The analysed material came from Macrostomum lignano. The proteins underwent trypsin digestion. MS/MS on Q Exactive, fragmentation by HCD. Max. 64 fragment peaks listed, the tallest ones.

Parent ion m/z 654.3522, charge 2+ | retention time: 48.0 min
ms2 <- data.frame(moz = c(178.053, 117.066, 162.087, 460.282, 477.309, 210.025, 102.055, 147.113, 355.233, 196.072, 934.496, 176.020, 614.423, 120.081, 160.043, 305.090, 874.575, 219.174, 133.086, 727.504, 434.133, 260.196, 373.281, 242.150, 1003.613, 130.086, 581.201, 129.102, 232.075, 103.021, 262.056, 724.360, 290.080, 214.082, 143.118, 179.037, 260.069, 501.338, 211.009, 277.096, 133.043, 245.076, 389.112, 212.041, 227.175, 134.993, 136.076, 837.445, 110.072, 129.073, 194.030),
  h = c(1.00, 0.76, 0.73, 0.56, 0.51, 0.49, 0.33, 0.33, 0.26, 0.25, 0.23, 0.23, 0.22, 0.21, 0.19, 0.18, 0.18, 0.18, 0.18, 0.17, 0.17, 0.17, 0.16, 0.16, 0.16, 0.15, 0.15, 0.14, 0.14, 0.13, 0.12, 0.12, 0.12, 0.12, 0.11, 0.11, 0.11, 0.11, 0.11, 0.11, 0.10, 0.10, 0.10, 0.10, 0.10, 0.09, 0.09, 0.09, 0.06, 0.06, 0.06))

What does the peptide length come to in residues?
It has 10 residues.

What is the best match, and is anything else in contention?
[+57.0215]-SC[+57.0215]EFLLQLLK, 90%

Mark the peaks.
102.055 is imm(E) | 117.066 is a1 | 120.081 is imm(F) | 129.102 is y1-H2O | 130.086 is y1-NH3 | 133.043 is imm(C(cam)) | 147.113 is y1 | 260.196 is y2 | 277.096 is a2 | 305.090 is b2 | 355.233 is int LLQ | 373.281 is y3 | 434.133 is b3 | 501.338 is y4 | 581.201 is b4 | 614.423 is y5 | 727.504 is y6 | 874.575 is y7 | 1003.613 is y8

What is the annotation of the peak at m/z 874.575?
mz=874.575; ion=y7; description=the last 7 residues (FLLQLLK), charge 1+